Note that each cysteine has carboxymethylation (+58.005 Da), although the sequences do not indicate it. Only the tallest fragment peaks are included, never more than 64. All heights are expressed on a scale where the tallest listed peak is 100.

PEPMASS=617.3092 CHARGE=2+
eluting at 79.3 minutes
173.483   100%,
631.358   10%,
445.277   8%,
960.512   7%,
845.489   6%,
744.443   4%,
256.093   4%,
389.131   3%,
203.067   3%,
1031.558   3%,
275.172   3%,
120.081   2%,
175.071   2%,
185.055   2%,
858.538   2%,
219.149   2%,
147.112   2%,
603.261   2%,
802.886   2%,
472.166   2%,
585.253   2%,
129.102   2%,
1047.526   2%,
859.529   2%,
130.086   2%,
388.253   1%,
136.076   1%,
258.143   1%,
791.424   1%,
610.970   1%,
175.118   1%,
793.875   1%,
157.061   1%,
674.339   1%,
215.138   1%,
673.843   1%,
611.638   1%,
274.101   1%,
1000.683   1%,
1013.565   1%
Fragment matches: 147.112 [y1] | 275.172 [y2] | 388.253 [y3] | 445.277 [y4] | 631.358 [y5] | 744.443 [y6] | 845.489 [y7] | 960.512 [y8] | 1031.558 [y9] | 203.067 [b2] | 274.101 [b3] | 389.131 [b4] | 603.261 [b6] | 129.102 [y1-H2O] | 130.086 [y1-NH3] | 258.143 [y2-NH3] | 185.055 [b2-H2O] | 256.093 [b3-H2O] | 472.166 [b5-H2O] | 585.253 [b6-H2O] | 175.071 [a2]
Proposed sequence: N(+0.98)SADTLWGIQK, probability 98%
Molecular formula: C54H84N14O19
Monoisotopic mass: 1232.6037 Da
Matched intensity: 36%
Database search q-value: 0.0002
Neutral mass: 1232.604 Da
Residues the ladder does not order: N1-S2

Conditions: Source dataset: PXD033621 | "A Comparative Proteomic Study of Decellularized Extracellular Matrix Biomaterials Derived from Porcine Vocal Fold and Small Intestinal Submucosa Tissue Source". Sample source (organism): Sus scrofa. Conditions of this sample: material: vocal fold; treatment: native (not decellularized). Protease: trypsin. For these measurements the instrument was Orbitrap Fusion.